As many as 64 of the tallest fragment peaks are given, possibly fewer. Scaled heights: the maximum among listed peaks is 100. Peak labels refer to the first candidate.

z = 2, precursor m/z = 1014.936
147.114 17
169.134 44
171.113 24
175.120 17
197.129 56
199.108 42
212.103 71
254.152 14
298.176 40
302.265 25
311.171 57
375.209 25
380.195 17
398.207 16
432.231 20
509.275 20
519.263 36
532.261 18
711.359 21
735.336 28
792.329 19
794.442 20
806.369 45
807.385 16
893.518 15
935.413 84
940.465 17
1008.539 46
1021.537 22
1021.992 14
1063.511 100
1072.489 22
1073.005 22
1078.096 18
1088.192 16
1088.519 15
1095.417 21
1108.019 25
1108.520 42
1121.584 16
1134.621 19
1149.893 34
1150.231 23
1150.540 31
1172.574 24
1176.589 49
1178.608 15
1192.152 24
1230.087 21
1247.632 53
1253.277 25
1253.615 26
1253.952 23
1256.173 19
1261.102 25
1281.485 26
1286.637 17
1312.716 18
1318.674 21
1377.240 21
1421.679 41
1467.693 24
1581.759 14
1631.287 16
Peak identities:
* 175.120 = y1
* 792.329 = y6
* 1095.417 = y9
* 1108.520 = b10
* 1281.485 = y10
Sequence: DVTTFLAWCAEPEM(ox)DER (confidence 0.40)
Measured neutral mass: 2027.857 Da

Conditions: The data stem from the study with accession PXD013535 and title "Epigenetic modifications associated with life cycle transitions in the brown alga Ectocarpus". The sample originates from Ectocarpus siliculosus. Experimental condition: strain: Ec32; material: histones from isolated nuclei; extract: acid-extracted histones, SDS-PAGE gel band, protease digest. enzyme=trypsin. Instrument = Q Exactive HF-X; fragmentation = HCD.